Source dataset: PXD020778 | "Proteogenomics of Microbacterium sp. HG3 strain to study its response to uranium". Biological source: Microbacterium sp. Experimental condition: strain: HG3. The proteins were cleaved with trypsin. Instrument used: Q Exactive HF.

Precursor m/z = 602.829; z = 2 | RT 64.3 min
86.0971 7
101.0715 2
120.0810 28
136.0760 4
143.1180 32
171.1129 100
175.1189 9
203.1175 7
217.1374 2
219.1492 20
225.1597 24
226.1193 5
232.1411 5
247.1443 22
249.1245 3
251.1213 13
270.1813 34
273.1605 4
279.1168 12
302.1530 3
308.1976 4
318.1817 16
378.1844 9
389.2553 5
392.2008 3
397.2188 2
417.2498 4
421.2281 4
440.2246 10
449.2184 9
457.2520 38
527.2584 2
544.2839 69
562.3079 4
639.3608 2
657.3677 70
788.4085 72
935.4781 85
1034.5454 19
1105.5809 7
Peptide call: VAVFMLSPQGR - 0.99
Modified residues: none
Theoretical neutral mass: 1203.6434 Da
Intensity explained: 92%
Bonds covered: 9 of 10
Order taken from the database: P8-Q9
Assigned peaks:
86.10 → imm L/I
101.07 → imm Q
120.08 → imm F
143.12 → a2
171.11 → b2
175.12 → y1
219.15 → internal VF-CO
226.12 → internal PQ
232.14 → y2
247.14 → internal VF
251.12 → internal FM-CO
270.18 → b3
279.12 → internal FM
318.18 → internal AVF
378.18 → internal VFM
389.26 → a4
392.20 → internal FML
417.25 → b4
440.22 → y4-NH3
449.22 → internal AVFM
457.25 → y4
527.26 → y5-NH3
544.28 → y5
639.36 → y6-H2O
657.37 → y6
788.41 → y7
935.48 → y8
1034.55 → y9
1105.58 → y10